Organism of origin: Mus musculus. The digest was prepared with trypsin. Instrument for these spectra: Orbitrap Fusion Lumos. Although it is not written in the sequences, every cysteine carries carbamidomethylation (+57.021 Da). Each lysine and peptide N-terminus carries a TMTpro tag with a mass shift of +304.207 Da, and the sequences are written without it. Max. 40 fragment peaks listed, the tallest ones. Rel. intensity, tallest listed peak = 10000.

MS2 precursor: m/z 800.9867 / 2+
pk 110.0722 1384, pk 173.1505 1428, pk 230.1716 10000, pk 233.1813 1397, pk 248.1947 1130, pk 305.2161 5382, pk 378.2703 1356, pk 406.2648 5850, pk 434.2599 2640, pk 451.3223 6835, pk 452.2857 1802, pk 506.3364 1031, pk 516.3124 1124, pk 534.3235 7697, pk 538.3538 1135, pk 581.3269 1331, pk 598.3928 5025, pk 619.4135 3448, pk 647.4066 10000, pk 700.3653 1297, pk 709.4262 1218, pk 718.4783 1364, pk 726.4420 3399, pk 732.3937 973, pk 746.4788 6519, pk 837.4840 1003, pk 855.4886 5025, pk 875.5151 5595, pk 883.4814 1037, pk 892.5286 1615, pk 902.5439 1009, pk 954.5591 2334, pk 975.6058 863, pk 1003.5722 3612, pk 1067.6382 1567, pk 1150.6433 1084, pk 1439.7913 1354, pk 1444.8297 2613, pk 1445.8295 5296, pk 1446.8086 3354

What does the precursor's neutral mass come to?
1599.959 Da, the result of (m/z minus 1.00728) times 2.

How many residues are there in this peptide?
8 residues in total.

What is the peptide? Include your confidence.
1. TQLVEQFK, very high, 99%

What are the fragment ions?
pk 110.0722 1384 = unassigned, pk 173.1505 1428 = unassigned, pk 230.1716 10000 = unassigned, pk 233.1813 1397 = unassigned, pk 248.1947 1130 = unassigned, pk 305.2161 5382 = cleaved tag, pk 378.2703 1356 = a1, pk 406.2648 5850 = b1, pk 434.2599 2640 = unassigned, pk 451.3223 6835 = y1, pk 452.2857 1802 = unassigned, pk 506.3364 1031 = unassigned, pk 516.3124 1124 = b2-H2O, pk 534.3235 7697 = b2, pk 538.3538 1135 = unassigned, pk 581.3269 1331 = unassigned, pk 598.3928 5025 = y2, pk 619.4135 3448 = a3, pk 647.4066 10000 = b3, pk 700.3653 1297 = unassigned, pk 709.4262 1218 = y3-NH3, pk 718.4783 1364 = a4, pk 726.4420 3399 = y3, pk 732.3937 973 = unassigned, pk 746.4788 6519 = b4, pk 837.4840 1003 = y4-H2O, pk 855.4886 5025 = y4, pk 875.5151 5595 = b5, pk 883.4814 1037 = unassigned, pk 892.5286 1615 = unassigned, pk 902.5439 1009 = unassigned, pk 954.5591 2334 = y5, pk 975.6058 863 = unassigned, pk 1003.5722 3612 = b6, pk 1067.6382 1567 = y6, pk 1150.6433 1084 = b7, pk 1439.7913 1354 = unassigned, pk 1444.8297 2613 = unassigned, pk 1445.8295 5296 = unassigned, pk 1446.8086 3354 = unassigned